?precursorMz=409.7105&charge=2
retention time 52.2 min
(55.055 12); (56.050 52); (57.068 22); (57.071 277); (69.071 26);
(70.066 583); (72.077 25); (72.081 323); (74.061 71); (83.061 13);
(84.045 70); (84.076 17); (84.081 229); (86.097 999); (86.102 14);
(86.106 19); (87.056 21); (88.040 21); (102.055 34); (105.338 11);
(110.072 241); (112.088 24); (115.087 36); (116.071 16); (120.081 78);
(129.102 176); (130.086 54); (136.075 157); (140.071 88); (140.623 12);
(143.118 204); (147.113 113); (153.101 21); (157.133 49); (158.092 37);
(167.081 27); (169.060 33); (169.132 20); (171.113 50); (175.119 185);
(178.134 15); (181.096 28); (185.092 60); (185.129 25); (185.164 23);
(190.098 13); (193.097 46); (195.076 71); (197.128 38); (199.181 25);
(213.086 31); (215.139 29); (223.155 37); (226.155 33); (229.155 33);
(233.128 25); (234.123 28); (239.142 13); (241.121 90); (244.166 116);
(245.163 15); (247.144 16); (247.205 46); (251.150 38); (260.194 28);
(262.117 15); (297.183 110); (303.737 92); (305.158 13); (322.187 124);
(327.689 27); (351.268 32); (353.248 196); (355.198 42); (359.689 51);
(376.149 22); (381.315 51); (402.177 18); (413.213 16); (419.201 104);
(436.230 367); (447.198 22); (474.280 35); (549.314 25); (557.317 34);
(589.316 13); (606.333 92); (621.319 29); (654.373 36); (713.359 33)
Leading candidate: (pyro)-QTGLNFR
Est. probability: 99%
Alternatives: none close
Mods: cyclisation to pyroglutamate on the N-terminus | Chemical formula: C36H55N11O11 | Explained intensity: 34% | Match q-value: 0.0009 | Neutral mass: 817.406 Da | Residues the ladder does not order: Q1-T2
Peak annotations:
Imm-T: 74.061
a1: 84.045
Imm-L/I: 86.097
Imm-N: 87.056
Imm-R-NH3: 112.088
Imm-F: 120.081
y1-NH3: 158.092
y1: 175.119
a2: 185.092
b2-H2O: 195.076
b2: 213.086
y2-NH3: 305.158
y2: 322.187
y3-NH3: 419.201
y3: 436.230
y4: 549.314
y5: 606.333

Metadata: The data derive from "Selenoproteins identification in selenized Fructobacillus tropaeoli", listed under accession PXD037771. Origin (species): Fructobacillus tropaeoli. The sample: strain: CRL 2034; material: cell-free extract; medium: MRSf; time: 24 h growth; extract: size-exclusion chromatography selenium peak fraction, trypsin digest. Digestion was done with trypsin. The instrument in this experiment was Q Exactive HF; ions were fragmented by HCD.